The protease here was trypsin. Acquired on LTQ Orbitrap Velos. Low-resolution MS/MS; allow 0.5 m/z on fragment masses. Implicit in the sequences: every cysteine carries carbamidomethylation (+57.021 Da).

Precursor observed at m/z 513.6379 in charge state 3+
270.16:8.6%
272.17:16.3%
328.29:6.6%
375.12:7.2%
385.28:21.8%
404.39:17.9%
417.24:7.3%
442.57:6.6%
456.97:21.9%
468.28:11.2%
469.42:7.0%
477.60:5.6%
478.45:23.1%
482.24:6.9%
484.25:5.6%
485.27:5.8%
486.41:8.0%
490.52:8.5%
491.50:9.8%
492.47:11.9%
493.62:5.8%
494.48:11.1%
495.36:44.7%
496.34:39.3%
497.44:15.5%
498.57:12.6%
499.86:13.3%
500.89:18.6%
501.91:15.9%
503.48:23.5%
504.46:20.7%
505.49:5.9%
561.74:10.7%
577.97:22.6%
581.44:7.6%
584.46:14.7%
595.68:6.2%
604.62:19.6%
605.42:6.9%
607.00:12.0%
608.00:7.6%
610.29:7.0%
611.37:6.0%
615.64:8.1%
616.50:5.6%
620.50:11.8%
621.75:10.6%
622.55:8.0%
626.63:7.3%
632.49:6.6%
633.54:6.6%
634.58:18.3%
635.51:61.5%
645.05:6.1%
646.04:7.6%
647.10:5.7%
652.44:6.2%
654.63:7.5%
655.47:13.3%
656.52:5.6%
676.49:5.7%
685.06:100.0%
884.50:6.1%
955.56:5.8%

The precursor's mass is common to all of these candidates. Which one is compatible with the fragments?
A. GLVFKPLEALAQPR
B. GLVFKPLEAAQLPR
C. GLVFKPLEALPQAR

GLVFKPLEAAQLPR, listed as B. Matched b and y fragment ions: 15 for A, 17 for B and 14 for C.

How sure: almost certain
Ions assigned: 272.17 (y2), 385.28 (y3), 584.46 (y5), 655.47 (y6), 561.74 (y10++), 635.51 (y11++), 685.06 (y12++), 270.16 (b3), 417.24 (b4), 884.50 (b8), 955.56 (b9), 478.45 (b9++), 577.97 (b11++), 634.58 (b12++), 495.36 (y4-H2O), 656.52 (y6 isotope)